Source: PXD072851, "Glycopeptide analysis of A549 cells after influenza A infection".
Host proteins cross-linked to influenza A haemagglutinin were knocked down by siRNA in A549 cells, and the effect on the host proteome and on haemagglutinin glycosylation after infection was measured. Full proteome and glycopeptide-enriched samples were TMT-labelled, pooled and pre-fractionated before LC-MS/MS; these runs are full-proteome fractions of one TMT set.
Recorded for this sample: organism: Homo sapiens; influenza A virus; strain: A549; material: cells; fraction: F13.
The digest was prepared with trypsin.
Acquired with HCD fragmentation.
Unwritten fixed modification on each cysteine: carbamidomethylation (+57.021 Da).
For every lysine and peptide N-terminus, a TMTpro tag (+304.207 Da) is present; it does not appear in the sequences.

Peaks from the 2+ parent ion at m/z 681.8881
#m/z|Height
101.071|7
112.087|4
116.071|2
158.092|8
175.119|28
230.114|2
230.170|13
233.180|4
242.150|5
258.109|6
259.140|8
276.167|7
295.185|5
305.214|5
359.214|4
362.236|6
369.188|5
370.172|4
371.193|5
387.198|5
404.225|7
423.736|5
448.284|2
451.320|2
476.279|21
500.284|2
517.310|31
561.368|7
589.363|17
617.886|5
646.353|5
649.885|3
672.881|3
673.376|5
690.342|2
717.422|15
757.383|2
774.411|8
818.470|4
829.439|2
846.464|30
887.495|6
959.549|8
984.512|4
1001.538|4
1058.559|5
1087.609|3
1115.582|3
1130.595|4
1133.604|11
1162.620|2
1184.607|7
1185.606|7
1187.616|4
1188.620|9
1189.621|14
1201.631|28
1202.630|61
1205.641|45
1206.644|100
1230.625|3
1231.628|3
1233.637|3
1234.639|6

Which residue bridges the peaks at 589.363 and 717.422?
The separation is 128.059, consistent with glutamine (Q) at residue mass 128.059.

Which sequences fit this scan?
GNIQEIQTR (confident)

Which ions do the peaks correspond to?
101.071: imm. Q, 112.087: imm. R-NH3, 158.092: y1-NH3, 175.119: y1, 259.140: y2-NH3, 276.167: y2, 305.214: tag ion, 362.236: b1, 371.193: internal IQE, 387.198: y3-NH3, 404.225: y3, 448.284: a2, 476.279: b2, 500.284: y4-NH3, 517.310: y4, 561.368: a3, 589.363: b3, 646.353: y5, 672.881: precursor-H2O++, 673.376: precursor-NH3++, 717.422: b4, 757.383: y6-NH3, 774.411: y6, 818.470: a5, 829.439: b5-NH3, 846.464: b5, 887.495: y7, 959.549: b6, 984.512: y8-NH3, 1001.538: y8, 1087.609: b7

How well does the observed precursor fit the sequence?
Referenced to the computed m/z of 681.8867, the error is +2.1 ppm.

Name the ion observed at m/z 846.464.
For m/z 846.464, the assignment is b5: the first 5 residues (GNIQE), charge 1+.

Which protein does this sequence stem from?
Ribosome-releasing factor 2, mitochondrial (GFM2, Q969S9, Homo sapiens), residues 713 to 721.